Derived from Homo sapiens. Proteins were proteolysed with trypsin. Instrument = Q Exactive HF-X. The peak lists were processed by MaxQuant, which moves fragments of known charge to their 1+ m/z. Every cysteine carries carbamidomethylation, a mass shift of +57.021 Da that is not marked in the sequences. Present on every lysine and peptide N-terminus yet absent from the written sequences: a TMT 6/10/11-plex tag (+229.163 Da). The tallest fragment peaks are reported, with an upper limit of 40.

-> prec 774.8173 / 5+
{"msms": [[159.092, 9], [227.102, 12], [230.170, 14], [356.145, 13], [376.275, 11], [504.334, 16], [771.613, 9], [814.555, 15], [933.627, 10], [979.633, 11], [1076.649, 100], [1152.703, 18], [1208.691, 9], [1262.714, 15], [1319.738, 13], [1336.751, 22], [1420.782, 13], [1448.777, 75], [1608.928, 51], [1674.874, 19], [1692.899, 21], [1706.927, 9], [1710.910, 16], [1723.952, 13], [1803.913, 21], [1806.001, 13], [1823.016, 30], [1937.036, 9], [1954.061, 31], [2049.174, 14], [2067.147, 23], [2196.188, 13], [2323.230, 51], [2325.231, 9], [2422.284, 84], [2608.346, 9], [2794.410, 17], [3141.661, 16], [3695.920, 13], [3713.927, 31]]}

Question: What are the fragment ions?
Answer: b(5) (1076.649); y(18) (2422.284); b(9) (1448.777); y(11) (1608.928); y(14) (1954.061); y(13) (1823.016); y(15) (2067.147); b(12) (1803.913); b(11) (1674.874); y(8) (1152.703); y(22) (2794.410); b(3) (814.555); b(7) (1262.714); tag ion (230.170); b(8) (1319.738); int EPE (356.145); y(13)-NH3 (1806.001); y(12) (1723.952); a(9) (1420.782); b(26) (3695.920); y(16) (2196.188); int EP (227.102); y(12)-NH3 (1706.927); y(17) (2325.231); immonium W (159.092); y(14)-NH3 (1937.036); y(20) (2608.346)

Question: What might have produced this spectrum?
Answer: KLNFN(deam)GEGEPEELMVDNWRPAQPLKNR (confidence 98%)

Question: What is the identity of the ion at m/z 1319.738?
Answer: m/z 1319.738, ion b(8), the first 8 residues (KLNFNGEG), charge 1+.

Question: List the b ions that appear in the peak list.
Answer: b3, b5, b7, b8, b9, b11, b12 and b26.

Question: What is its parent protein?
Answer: Carbonic anhydrase 2 (CA2, P00918), residues 227 to 253.